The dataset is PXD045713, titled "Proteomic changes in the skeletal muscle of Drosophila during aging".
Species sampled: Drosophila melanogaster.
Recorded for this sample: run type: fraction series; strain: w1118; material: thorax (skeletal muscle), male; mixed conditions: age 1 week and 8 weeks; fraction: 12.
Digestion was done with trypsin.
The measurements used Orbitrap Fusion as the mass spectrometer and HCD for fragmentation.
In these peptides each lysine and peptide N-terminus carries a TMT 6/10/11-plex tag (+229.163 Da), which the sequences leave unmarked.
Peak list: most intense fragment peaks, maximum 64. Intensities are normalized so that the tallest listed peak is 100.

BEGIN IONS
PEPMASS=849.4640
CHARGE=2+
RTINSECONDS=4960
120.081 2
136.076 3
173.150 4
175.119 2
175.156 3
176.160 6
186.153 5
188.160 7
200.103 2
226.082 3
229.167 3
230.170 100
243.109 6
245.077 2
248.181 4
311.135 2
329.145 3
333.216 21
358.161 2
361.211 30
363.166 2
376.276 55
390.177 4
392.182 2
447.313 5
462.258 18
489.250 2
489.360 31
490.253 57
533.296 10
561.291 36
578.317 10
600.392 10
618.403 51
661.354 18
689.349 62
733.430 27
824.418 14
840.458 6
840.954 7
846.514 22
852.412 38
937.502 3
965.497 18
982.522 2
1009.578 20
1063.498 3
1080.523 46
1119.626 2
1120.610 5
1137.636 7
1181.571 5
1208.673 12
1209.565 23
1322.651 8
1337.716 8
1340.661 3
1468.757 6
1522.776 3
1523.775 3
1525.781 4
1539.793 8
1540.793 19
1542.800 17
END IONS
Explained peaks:
y1: 376.276
y2: 489.360
y3: 618.403
y4: 733.430
y5: 846.514
y6: 1009.578
y7: 1137.636
y8: 1208.673
y9: 1337.716
b1: 361.211
b2: 490.253
b3: 561.291
b4: 689.349
b5: 852.412
b6: 965.497
b7: 1080.523
b8: 1209.565
b9: 1322.651
y3-H2O: 600.392
y7-H2O: 1119.626
y7-NH3: 1120.610
b7-NH3: 1063.498
a1: 333.216
a2: 462.258
a3: 533.296
a4: 661.354
a5: 824.418
a6: 937.502
a8: 1181.571
precursor-H2O^2: 840.458
precursor-NH3^2: 840.954
internal AQ: 200.103
internal DE: 245.077
internal EAQ-H2O: 311.135
internal EAQ: 329.145
internal LDE: 358.161
internal AQY: 363.166
internal YLD: 392.182
imm(Y): 136.076
cleaved tag: 230.170
Assignment: MEAQYLDELK
Chance of being right: 0.99
Mods: only the fixed ones
Formula: C70[13C]8H126N14[15N]2O23S
Calculated mass: 1696.9112 Da
Precursor error: +1.3 ppm
Bond coverage: 9 of 9
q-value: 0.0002
Source protein: Eukaryotic translation initiation factor 2A (eIF2A, Q9VNX8)
Location: 623-632
Precursor neutral mass: 1696.913 Da
Residues the ladder does not order: none